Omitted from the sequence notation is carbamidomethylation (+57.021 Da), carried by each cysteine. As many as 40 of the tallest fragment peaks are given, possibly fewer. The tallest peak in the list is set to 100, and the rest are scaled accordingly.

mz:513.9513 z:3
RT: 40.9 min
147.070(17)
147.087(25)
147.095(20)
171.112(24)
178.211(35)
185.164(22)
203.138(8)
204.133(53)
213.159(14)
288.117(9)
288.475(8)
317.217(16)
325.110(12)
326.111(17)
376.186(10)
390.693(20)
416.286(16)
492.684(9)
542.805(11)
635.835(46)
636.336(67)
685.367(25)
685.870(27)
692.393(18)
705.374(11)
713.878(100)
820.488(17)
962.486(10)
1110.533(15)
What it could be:
1. LGVGETYKFEVLGK (confidence 99%)
Modifications: none; Elemental formula: C72H114N16O21; Monoisotopic mass: 1538.8344 Da; Mass error: -1.5 ppm; Intensity explained: 70%; Neutral mass: 1538.832 Da; Order taken from the database: G4-E5, T6-Y7, F9-E10, G13-K14
Explained peaks: {"171.11": "b2", "185.16": "internal VL-CO", "204.13": "y2", "213.16": "internal VL", "288.12": "internal GET", "317.22": "y3", "376.19": "internal FEV", "416.29": "y4", "542.81": "y9²⁺", "635.84": "y11²⁺", "636.34": "y11²⁺ 13C", "685.37": "y12²⁺", "685.87": "y12²⁺ 13C", "692.39": "y6", "713.88": "y13²⁺", "820.49": "y7"}

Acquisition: Digestion: trypsin. Data were collected with HCD fragmentation on Orbitrap Fusion Lumos.